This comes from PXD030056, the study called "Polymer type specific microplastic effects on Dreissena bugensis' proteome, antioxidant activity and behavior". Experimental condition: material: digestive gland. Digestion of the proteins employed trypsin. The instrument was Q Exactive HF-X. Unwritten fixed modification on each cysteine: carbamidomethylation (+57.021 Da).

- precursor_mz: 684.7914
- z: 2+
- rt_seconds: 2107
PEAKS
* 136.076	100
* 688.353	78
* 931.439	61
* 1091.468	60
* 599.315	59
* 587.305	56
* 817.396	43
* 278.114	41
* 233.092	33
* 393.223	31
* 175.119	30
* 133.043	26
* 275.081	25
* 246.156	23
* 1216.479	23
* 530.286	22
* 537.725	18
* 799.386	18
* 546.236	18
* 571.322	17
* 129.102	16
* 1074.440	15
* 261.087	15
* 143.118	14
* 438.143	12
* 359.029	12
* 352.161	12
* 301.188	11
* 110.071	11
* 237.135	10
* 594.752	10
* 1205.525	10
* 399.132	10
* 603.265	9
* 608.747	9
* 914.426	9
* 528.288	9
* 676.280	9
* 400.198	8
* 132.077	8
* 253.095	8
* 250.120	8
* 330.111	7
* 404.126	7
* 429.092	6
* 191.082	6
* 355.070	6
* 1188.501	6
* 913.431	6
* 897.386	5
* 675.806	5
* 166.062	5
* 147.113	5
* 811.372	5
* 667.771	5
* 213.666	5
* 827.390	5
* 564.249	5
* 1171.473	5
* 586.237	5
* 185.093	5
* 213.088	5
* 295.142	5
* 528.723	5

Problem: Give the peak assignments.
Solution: 175.119 (y1 +R) | 246.156 (y2 +A) | 393.223 (y3 +F) | 530.286 (y4 +H) | 587.305 (y5 +G) | 688.353 (y6 +T) | 817.396 (y7 +E) | 931.439 (y8 +N) | 1091.468 (y9 +C) | 546.236 (y9^2) | 603.265 (y10^2 +N) | 278.114 (b2 +YN) | 438.143 (b3 +C) | 799.386 (y7-18) | 400.198 (y7-18^2) | 913.431 (y8-18) | 1074.440 (y9-17) | 537.725 (y9-17^2) | 594.752 (y10-17^2) | 261.087 (b2-17) | 250.120 (a2) | 676.280 (precursor-17^2) | 275.081 (internal NC) | 404.126 (internal CNE) | 110.071 (imm H) | 133.043 (imm C(cam)) | 136.076 (imm Y)

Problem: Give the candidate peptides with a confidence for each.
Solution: YNCNETGHFAR (99%)